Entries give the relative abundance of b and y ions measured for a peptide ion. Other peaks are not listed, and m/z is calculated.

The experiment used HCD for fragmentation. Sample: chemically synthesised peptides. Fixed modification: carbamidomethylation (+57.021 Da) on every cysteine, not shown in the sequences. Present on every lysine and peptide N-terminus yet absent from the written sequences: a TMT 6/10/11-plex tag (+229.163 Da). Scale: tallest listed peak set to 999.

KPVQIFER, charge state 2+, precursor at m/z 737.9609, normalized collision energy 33
175.119	789 y1
304.162	50 y2
451.230	60 y3
456.308	290 b4^2
512.850	310 b5^2
586.384	170 b6^2
587.428	999 b1
650.905	400 b7^2
783.549	70 b3
888.494	969 y7
911.608	120 b4
1024.692	110 b5
1171.760	80 b6
1300.803	400 b7

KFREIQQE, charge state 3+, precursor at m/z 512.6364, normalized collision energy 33
148.060	242 y1
276.119	147 y2
294.218	53 b1^2
445.802	42 b3^2
510.324	252 b4^2
566.866	273 b5^2
630.895	999 b6^2
694.924	399 b7^2

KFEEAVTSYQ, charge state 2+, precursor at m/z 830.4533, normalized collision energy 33
147.076	749 y1
310.140	599 y2
397.172	60 y3
498.219	100 y4
532.313	939 b5^2
581.847	999 b6^2
587.428	140 b1
597.288	10 y5
632.371	809 b7^2
675.887	609 b8^2
757.419	80 b9^2
863.539	70 b3
992.582	130 b4
1063.619	250 b5
1162.687	210 b6
1263.735	80 b7
1350.767	50 b8
1513.830	10 b9

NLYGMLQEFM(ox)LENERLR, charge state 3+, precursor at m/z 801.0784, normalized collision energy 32
175.119	533 y1
222.656	533 y3^2
288.203	133 y2
344.198	666 y5^2
444.304	133 y3
457.297	266 b2
465.262	133 y7^2
612.314	266 y9^2
620.361	266 b3
677.382	466 b4
687.390	67 y5
808.422	999 b5
816.432	67 y6
891.437	67 y14^2
921.507	599 b6
929.516	67 y7
972.969	133 y15^2
1029.511	67 y16^2
1049.565	266 b7
1057.516	133 b15^2
1114.058	133 b16^2
1178.608	333 b8
1325.676	67 b9

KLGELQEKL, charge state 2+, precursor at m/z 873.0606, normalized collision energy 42
443.792	70 b4^2
489.360	490 y2
587.428	999 b1
618.402	220 y3
628.884	40 b7^2
700.512	220 b2
746.461	230 y4
757.534	160 b3
807.513	130 b8^2
859.545	220 y5
886.576	589 b4
999.660	190 b5
1045.609	250 y7
1127.719	260 b6
1158.693	240 y8
1256.761	190 b7

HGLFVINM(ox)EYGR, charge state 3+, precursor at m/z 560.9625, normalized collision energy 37
175.119	90 y1
184.118	30 b1^2
212.629	50 b2^2
232.140	90 y2
269.171	150 b3^2
342.705	250 b4^2
367.229	130 b1
392.239	40 b5^2
393.166	10 y6^2
395.204	260 y3
424.251	350 b2
524.246	150 y4
537.335	999 b3
671.282	90 y5
684.403	909 b4
783.471	350 b5
785.325	220 y6
896.556	30 b6
898.409	100 y7
997.477	20 y8
1010.598	10 b7